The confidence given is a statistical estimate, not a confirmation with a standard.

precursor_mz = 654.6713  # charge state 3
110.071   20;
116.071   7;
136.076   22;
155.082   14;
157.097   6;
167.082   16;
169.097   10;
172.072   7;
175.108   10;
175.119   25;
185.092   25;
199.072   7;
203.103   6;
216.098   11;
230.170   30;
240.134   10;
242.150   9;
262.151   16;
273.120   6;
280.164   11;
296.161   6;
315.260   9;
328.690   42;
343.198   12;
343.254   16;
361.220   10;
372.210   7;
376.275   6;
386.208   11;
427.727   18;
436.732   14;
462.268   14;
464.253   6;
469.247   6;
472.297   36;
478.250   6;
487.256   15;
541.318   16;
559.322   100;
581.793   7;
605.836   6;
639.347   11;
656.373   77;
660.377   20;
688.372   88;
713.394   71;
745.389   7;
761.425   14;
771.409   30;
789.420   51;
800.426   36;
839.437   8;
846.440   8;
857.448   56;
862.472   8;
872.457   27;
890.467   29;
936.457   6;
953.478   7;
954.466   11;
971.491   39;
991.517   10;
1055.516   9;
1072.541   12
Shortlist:
  [+229.1629]-IESETTTNGSGPPTVSR (99%)
PTMs: a TMT 6/10/11-plex tag on the N-terminus; Formula: C78[13C]4H137N22[15N]O32; Error: +0.8 ppm; Bonds covered: 15 of 16; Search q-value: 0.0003; Neutral mass: 1960.992 Da
Fragment ions:
110.071   20 [?];
116.071   7 [?];
136.076   22 [?];
155.082   14 [int(GP)];
157.097   6 [?];
167.082   16 [?];
169.097   10 [?];
172.072   7 [int(NG)];
175.108   10 [int(TT-CO)];
175.119   25 [y1+];
185.092   25 [int(TT-H2O)];
199.072   7 [?];
203.103   6 [int(TT)];
216.098   11 [int(TN)];
230.170   30 [tag ion];
240.134   10 [?];
242.150   9 [?];
262.151   16 [y2+];
273.120   6 [int(TNG)];
280.164   11 [y5++];
296.161   6 [int(PPT)];
315.260   9 [a1+];
328.690   42 [y6++];
343.198   12 [?];
343.254   16 [b1+];
361.220   10 [y3+];
372.210   7 [?];
376.275   6 [?];
386.208   11 [?];
427.727   18 [?];
436.732   14 [?];
462.268   14 [y4+];
464.253   6 [?];
469.247   6 [?];
472.297   36 [b2+];
478.250   6 [?];
487.256   15 [?];
541.318   16 [b3-H2O+];
559.322   100 [?];
581.793   7 [?];
605.836   6 [?];
639.347   11 [y6-NH3+];
656.373   77 [y6+];
660.377   20 [a4+];
688.372   88 [b4+];
713.394   71 [y7+];
745.389   7 [?];
761.425   14 [a5+];
771.409   30 [b5-H2O+];
789.420   51 [b5+];
800.426   36 [y8+];
839.437   8 [y9-H2O+];
846.440   8 [?];
857.448   56 [y9+];
862.472   8 [a6+];
872.457   27 [b6-H2O+];
890.467   29 [b6+];
936.457   6 [?];
953.478   7 [y10-H2O+];
954.466   11 [y10-NH3+];
971.491   39 [y10+];
991.517   10 [b7+];
1055.516   9 [y11-NH3+];
1072.541   12 [y11+]

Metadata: Organism(s): Synechococcus elongatus PCC 7942 = FACHB-805. Experimental condition: strain: PCC 7942; time: dawn; extract: insoluble pellet fraction. For digestion, trypsin was used. Recorded with HCD fragmentation (instrument: Orbitrap Fusion Lumos).